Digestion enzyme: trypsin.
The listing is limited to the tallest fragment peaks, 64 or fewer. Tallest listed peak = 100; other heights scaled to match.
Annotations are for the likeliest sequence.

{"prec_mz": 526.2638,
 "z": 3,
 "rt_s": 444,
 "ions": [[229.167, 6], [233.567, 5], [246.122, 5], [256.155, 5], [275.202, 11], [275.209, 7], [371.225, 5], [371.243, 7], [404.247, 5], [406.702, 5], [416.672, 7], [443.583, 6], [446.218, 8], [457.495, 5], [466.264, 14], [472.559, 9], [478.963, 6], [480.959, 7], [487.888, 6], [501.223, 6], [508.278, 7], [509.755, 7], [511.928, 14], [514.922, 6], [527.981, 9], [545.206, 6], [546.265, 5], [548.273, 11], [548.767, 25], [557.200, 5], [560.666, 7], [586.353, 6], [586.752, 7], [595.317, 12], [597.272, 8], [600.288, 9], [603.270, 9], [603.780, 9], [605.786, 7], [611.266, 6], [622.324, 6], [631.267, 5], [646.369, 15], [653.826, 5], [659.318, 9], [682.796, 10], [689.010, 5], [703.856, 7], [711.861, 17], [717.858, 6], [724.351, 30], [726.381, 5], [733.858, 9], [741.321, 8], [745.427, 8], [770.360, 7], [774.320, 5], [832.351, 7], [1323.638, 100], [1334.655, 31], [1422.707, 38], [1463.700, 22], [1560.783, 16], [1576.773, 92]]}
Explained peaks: 275.209 = y2 | 371.225 = b3 | 404.247 = y3 | 416.672 = b7^2 | 546.265 = y9^2 | 603.780 = y10^2 | 646.369 = y5 | 659.318 = y11-17^2 | 745.427 = y6 | 832.351 = b7 | 1334.655 = y11 | 1463.700 = y12 | 1576.773 = parent
Top candidate: LEKDGEC(cam)VLEEKK
Est. probability: 99%
Mods: carbamidomethylation on C7; Theoretical neutral mass: 1575.7814 Da; Backbone bonds with an ion: 8 of 12; Neutral mass: 1575.770 Da; Residues the ladder does not order: G5-C7, L9-E10